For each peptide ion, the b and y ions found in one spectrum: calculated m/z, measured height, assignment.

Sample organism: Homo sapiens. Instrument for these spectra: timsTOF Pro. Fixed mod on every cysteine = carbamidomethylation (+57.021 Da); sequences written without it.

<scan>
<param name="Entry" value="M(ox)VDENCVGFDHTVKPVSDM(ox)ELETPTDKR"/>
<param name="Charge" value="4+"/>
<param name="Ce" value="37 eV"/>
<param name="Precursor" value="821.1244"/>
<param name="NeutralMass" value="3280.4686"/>
<mz>247.1111 303.2139 362.1380 480.2614 491.1806 519.2885 605.2236 616.3413 618.3005 675.8139 717.3890 719.3300 765.2542 817.3905 846.4316 881.4380 959.5156 981.4960 1050.0255 1088.5582 1209.5839 1235.5936 1283.0508</mz>
<intensity>57 100 49 48 52 41 27 63 54 41 35 57 31 36 66 44 41 30 59 43 52 36 29</intensity>
<ion>"b2" "y2" "b3" "y8++" "b4" "y4" "b5" "y5" "y10++" "y11++" "y6" "y12++" "b6" "y14++" "y7" "y15++" "y8" "y17++" "y18++" "y9" "y21++" "y10" "b22++"</ion>
</scan>

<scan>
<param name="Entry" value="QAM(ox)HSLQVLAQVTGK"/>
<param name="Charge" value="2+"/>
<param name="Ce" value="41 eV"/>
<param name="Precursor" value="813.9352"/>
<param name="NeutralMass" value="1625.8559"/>
<mz>204.1343 305.1819 347.1384 404.2504 484.1973 532.3090 571.2293 603.3461 684.3134 716.4301 812.3719 815.4985 911.4404 943.5571 1024.5244 1056.6411 1095.5615 1143.6732 1223.6201 1280.7321</mz>
<intensity>65 100 47 87 64 80 42 72 68 62 52 97 37 40 79 45 80 68 11 30</intensity>
<ion>"y2" "y3" "b3" "y4" "b4" "y5" "b5" "y6" "b6" "y7" "b7" "y8" "b8" "y9" "b9" "y10" "b10" "y11" "b11" "y12"</ion>
</scan>

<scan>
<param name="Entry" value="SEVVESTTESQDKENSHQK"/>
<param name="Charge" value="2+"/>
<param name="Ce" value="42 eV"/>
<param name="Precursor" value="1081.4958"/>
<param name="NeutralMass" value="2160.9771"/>
<mz>217.0819 316.1503 415.2187 870.4428 1329.6029</mz>
<intensity>100 76 68 22 8</intensity>
<ion>"b2" "b3" "b4" "y7" "y11"</ion>
</scan>

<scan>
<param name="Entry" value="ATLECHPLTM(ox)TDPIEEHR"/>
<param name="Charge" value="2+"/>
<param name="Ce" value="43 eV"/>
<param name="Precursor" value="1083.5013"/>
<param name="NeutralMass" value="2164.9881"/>
<mz>441.2205 570.2631 575.2494 712.3083 780.3999 1244.5576 1386.6028 1454.6945</mz>
<intensity>52 67 41 100 25 45 24 37</intensity>
<ion>"y3" "y4" "b5" "b6" "y6" "y10" "b12" "y12"</ion>
</scan>

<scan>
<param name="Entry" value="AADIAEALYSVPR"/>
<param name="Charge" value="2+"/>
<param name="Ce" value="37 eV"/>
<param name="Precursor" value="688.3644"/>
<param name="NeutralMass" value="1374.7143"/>
<mz>258.1085 272.1717 371.1925 371.2401 442.2296 458.2722 571.2722 621.3355 642.3093 734.4196 755.3934 805.4567 934.4993 1005.4888 1005.5364 1118.6205 1233.6473</mz>
<intensity>39 42 23 31 17 43 33 100 25 39 21 33 31 21 45 17 19</intensity>
<ion>"b3" "y2" "b4" "y3" "b5" "y4" "b6" "y5" "b7" "y6" "b8" "y7" "y8" "b10" "y9" "y10" "y11"</ion>
</scan>